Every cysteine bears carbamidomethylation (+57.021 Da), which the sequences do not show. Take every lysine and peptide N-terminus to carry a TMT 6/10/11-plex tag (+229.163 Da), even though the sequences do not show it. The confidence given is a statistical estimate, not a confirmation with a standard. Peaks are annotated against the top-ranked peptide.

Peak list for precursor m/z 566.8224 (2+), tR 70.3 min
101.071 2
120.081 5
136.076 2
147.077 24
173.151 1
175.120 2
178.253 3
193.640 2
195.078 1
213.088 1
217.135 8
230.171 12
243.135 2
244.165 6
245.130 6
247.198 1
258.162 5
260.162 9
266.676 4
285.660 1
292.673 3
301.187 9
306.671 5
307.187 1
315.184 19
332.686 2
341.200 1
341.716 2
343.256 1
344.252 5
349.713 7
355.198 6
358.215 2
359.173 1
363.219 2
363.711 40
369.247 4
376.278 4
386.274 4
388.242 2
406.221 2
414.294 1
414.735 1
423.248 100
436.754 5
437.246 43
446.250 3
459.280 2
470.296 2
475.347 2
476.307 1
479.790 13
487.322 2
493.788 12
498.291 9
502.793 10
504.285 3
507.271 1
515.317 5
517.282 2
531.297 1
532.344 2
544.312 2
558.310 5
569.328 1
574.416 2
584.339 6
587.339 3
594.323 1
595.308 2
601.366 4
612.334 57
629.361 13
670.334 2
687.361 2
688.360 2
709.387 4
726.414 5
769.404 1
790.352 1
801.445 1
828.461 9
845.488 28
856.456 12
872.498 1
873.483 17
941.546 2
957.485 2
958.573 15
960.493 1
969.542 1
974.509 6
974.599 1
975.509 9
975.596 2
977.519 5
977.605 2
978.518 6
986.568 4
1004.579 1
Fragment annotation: 147.077 (y1+), 260.162 (y2+), 504.285 (y4+), 386.274 (b1+), 515.317 (b2+), 629.361 (b3+), 726.414 (b4+), 363.711 (b4++), 873.483 (b5+), 437.246 (b5++), 986.568 (b6+), 493.788 (b6++), 243.135 (y2-NH3+), 498.291 (b2-NH3+), 612.334 (b3-NH3+), 709.387 (b4-NH3+), 355.198 (b4-NH3++), 856.456 (b5-NH3+), 969.542 (b6-NH3+), 487.322 (a2+), 601.366 (a3+), 845.488 (a5+), 958.573 (a6+), 558.310 (p-NH3++), 217.135 (PF-CO internal), 245.130 (PF internal), 358.215 (PFL internal), 359.173 (NPF internal), 101.071 (Imm-Q), 120.081 (Imm-F), 230.171 (intact tag)
Proposed peptide: RENPFLQ (almost certain)
PTMs: only the fixed ones
Precursor mass error: +5.6 ppm
Bond coverage: 6 of 6
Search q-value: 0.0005
Source protein: Beta-lactamase domain protein (Dhaf_3607, B8FQT7)
Location: 199-205
Order not fixed by the main ion series: none

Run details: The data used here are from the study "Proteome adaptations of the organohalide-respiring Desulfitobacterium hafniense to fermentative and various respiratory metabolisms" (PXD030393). The sample is from Desulfitobacterium hafniense DCB-2. Recorded for this sample: strain: DCB-2; material: cells; extract: OFF-Gel peptide fraction; fraction: 07. Cleaved with trypsin. These are HCD spectra acquired on Orbitrap Fusion Lumos.